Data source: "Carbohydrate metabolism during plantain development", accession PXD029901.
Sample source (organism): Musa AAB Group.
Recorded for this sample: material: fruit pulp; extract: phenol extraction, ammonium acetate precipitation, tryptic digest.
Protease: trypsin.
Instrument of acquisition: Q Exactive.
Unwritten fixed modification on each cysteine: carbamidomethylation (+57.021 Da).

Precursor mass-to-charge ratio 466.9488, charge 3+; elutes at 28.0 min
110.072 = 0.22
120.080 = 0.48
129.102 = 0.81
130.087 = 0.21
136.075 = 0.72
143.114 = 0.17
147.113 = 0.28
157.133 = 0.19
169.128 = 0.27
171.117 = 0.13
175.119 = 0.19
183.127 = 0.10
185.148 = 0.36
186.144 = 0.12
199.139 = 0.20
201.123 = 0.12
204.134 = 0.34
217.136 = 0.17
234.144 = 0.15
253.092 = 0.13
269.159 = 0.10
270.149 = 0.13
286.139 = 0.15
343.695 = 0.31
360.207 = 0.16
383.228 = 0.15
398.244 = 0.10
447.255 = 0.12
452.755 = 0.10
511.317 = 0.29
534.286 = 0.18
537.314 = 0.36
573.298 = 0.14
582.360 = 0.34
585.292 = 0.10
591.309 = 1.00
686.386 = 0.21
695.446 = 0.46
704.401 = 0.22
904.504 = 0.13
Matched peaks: 147.113 is y_1+ | 204.134 is y_2+ | 447.255 is y_5+ | 534.286 is y_6+ | 591.309 is y_7+ | 582.360 is b_6+ | 695.446 is b_7+ | 129.102 is y_1-H2O+ | 130.087 is y_1-NH3+ | 573.298 is y_7-H2O+ | 686.386 is y_8-H2O+ | 343.695 is y_8-H2O++ | 157.133 is a_2+ | 383.228 is int. PTAL
Rank 1: AIKPTALIGSSGVGK, very high
Modifications: none; Formula: C62H111N17O19; Explained intensity: 47%; Cleavages seen: 7 of 14; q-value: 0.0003; Measured neutral mass: 1397.825 Da; Residues whose order the peaks leave open: A1-A6, S11-V13